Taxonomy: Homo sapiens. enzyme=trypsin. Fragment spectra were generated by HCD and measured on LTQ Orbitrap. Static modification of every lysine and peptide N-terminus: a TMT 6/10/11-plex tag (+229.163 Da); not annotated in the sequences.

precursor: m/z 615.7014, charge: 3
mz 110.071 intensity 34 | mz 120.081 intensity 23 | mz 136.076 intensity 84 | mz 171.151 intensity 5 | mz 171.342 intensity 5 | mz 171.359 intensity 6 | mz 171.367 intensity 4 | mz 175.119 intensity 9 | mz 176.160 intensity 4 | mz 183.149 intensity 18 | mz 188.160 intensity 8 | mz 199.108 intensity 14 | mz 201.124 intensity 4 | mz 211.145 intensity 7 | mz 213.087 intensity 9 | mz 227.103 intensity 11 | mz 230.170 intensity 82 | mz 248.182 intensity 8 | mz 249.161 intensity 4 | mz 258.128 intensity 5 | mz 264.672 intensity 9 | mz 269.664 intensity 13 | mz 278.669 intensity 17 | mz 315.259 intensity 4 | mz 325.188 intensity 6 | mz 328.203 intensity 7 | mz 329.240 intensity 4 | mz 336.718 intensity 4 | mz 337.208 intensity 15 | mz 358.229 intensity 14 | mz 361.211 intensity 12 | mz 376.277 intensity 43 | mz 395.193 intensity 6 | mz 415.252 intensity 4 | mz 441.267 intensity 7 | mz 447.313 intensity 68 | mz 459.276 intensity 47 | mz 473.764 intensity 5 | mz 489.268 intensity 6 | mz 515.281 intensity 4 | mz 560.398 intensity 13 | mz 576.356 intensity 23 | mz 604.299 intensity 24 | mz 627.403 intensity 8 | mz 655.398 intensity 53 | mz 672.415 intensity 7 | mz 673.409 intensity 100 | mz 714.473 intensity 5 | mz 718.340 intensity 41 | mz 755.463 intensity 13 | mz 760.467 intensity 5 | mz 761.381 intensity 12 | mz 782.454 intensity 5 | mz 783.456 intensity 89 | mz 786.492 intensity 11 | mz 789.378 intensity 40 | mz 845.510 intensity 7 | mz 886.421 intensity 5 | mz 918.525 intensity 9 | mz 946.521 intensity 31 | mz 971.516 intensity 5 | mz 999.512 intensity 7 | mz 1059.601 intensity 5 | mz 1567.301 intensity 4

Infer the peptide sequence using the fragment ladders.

Charge 3+ and m/z 615.7014 put the neutral mass of the precursor at 1844.082 Da.

Beginning at water plus a proton (19.018), read the y ions from the C-terminus:
y1 376.277: +357.259 = K(+229.16)
y2 447.313: +71.036 = A
y3 576.356: +129.043 = E
y4 673.409: +97.053 = P
y5 786.492: +113.083 = L/I
Delta (MH+ - last y): 1058.60 = an unresolved gap

b fragments, read from the N-terminus, starting with one proton (1.007):
b1 358.229: +357.222 = Q with the terminal +229.16
b2 459.276: +101.047 = T
b4 655.398: +196.122 = a gap consistent with P + V
b5 783.456: +128.058 = Q
b6 946.521: +163.065 = Y
b7 1059.601: +113.080 = L/I

Sequence with mass gaps: QT[196.122]QYLLPEAK. I and L are not distinguished.

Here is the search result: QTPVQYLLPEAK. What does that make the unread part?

196.122 = PV (calculated 196.121)
Peptide mass: 1844.081 Da (calculated).

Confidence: near certain, 99%
Annotation: {"673.41": "y4", "783.46": "b5", "136.08": "immonium Y", "230.17": "tag ion", "447.31": "y2", "655.40": "b4", "459.28": "b2", "376.28": "y1", "946.52": "b6", "576.36": "y3", "183.15": "int. LP-CO", "337.21": "y4 2+", "199.11": "int. TP", "358.23": "b1", "755.46": "a5", "227.10": "int. PE", "786.49": "y5", "918.53": "a6", "627.40": "a4", "441.27": "b2-H2O", "328.20": "y4-H2O 2+", "211.15": "int. LP", "325.19": "int. PVQ", "1059.60": "b7"}